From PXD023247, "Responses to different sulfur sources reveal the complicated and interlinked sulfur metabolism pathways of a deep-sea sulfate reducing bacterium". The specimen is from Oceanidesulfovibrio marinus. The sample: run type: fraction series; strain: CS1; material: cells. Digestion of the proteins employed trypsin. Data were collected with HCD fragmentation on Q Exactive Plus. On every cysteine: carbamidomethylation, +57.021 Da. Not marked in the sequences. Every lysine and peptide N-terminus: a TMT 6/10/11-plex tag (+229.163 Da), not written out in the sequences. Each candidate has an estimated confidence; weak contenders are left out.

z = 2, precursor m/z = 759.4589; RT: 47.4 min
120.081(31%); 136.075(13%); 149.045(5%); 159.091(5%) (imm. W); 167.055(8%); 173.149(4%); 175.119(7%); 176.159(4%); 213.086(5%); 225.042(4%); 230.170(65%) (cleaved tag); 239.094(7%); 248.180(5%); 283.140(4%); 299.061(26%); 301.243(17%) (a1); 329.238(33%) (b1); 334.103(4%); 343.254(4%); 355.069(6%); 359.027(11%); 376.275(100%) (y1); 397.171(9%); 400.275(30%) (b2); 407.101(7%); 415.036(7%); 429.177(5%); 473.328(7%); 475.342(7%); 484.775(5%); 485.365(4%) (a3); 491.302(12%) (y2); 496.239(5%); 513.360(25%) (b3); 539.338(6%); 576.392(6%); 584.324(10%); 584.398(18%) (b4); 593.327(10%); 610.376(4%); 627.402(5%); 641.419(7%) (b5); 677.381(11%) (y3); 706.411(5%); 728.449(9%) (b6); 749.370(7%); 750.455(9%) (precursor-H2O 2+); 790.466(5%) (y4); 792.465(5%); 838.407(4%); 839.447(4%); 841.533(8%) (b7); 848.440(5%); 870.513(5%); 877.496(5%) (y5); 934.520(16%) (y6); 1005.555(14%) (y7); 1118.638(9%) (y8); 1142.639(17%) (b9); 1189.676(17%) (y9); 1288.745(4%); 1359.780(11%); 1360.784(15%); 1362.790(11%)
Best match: VALAGSLWDK
Confidence in the match: 0.99
PTMs: only the fixed ones
Monoisotopic mass: 1516.9019 Da
Mass error: +0.9 ppm
Bonds covered: 9 of 9
Stretches of unproven order: none